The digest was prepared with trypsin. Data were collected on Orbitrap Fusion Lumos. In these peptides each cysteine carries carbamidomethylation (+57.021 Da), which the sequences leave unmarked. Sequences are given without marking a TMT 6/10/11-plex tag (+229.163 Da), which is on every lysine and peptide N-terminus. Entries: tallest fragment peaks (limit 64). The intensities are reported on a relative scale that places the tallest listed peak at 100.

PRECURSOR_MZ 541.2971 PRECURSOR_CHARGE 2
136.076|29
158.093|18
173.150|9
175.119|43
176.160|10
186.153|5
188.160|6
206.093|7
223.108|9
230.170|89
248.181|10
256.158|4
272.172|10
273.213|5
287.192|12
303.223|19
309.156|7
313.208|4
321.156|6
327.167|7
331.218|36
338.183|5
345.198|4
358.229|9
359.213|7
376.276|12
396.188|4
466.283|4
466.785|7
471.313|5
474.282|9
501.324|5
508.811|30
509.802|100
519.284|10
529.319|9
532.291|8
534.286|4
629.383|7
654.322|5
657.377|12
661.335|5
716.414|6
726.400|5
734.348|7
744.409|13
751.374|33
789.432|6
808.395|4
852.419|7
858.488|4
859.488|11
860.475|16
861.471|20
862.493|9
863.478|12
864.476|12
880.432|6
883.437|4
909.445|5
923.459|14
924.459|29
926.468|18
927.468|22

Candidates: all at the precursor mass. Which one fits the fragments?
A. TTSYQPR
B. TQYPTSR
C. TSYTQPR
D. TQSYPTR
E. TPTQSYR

Option E. Tally of matched b and y ions: 4 for A, 3 for B, 4 for C, 3 for D and 8 for E.

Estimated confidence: 99%
Identified fragments: 230.170 [whole tag], 175.119 [y1], 331.218 [b1], 751.374 [y6], 136.076 [imm(Y)], 303.223 [a1], 158.093 [y1-17], 744.409 [b5], 657.377 [b4], 529.319 [b3], 532.291 [prec-18(2+)], 309.156 [PTQ-18 internal], 629.383 [a4], 327.167 [PTQ internal], 734.348 [y6-17], 321.156 [y2-17], 716.414 [a5], 726.400 [b5-18], 338.183 [y2], 654.322 [y5], 501.324 [a3]